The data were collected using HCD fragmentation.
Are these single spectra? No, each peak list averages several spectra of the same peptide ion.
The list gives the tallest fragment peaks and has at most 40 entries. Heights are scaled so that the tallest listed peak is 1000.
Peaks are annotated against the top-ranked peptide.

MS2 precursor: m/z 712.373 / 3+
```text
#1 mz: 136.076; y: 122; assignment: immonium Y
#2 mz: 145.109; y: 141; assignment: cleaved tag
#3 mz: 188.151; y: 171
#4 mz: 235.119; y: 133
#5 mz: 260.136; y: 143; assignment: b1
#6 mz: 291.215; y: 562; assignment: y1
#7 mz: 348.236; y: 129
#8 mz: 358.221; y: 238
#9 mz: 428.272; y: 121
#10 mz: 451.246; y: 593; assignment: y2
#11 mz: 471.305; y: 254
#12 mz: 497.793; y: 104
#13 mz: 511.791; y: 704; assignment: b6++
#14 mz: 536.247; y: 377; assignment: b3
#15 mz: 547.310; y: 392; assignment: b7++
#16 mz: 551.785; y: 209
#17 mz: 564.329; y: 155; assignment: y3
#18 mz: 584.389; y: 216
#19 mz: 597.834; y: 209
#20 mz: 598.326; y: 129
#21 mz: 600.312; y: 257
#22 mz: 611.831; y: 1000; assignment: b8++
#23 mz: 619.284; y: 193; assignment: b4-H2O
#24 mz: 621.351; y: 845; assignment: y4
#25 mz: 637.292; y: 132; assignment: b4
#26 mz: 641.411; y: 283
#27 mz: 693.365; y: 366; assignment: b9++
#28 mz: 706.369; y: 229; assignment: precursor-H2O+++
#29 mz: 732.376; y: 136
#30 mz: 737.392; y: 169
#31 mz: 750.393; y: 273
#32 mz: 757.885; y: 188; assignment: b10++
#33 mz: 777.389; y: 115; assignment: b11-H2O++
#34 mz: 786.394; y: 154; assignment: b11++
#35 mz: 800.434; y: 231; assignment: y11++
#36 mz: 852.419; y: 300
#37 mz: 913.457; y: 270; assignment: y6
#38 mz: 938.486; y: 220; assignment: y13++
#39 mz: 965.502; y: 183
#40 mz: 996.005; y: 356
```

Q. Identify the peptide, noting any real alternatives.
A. {"(itraq4)-DFETLK(itraq4)AEYEGLC(cam)K(itraq4)": "99%"}